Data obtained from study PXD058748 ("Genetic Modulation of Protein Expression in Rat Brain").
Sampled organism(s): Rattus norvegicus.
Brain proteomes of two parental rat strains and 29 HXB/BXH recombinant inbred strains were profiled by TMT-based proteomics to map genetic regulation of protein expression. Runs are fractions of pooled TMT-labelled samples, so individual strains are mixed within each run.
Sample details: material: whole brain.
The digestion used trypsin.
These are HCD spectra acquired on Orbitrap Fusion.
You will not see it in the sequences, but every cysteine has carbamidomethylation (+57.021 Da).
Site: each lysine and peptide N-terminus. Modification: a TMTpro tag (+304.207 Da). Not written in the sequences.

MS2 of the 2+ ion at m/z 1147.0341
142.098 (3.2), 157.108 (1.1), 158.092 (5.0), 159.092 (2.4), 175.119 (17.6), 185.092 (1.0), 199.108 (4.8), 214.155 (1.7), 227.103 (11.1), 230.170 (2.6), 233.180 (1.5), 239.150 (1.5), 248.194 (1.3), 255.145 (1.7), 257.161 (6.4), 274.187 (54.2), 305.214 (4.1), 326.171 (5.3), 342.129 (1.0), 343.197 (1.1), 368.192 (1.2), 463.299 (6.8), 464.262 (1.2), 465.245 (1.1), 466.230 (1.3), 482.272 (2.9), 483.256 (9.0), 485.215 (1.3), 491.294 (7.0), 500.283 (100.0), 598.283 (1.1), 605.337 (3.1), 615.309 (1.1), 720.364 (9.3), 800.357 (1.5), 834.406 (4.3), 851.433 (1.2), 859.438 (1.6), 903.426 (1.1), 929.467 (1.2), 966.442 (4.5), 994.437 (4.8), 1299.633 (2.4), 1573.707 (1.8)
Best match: WNDNCPSWNTVDPEVR (99%)
Mods: only the fixed ones | Matched intensity: 92% | Bonds covered: 10 of 15 | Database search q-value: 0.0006 | Protein match: Calpain-2 catalytic subunit (Capn2, Q07009) | Position in protein: 297-312 | Observed mass: 2292.054 Da | Order not shown by the fragments: P6-W8, N9-V11, P13-E14
Labelled peaks: y(1)-H2O = 157.108, y(1)-NH3 = 158.092, immonium W = 159.092, y(1) = 175.119, internal-PS = 185.092, internal-PE-CO = 199.108, internal-PE = 227.103, y(2)-NH3 = 257.161, y(2) = 274.187, whole tag = 305.214, internal-PEV = 326.171, internal-DPE = 342.129, a(1) = 463.299, y(4)-H2O = 482.272, y(4)-NH3 = 483.256, internal-PSWN = 485.215, b(1) = 491.294, y(4) = 500.283, y(5)-NH3 = 598.283, b(2) = 605.337, y(5) = 615.309, b(3) = 720.364, b(4) = 834.406, y(8) = 929.467, a(5) = 966.442, b(5) = 994.437, y(11) = 1299.633, y(13) = 1573.707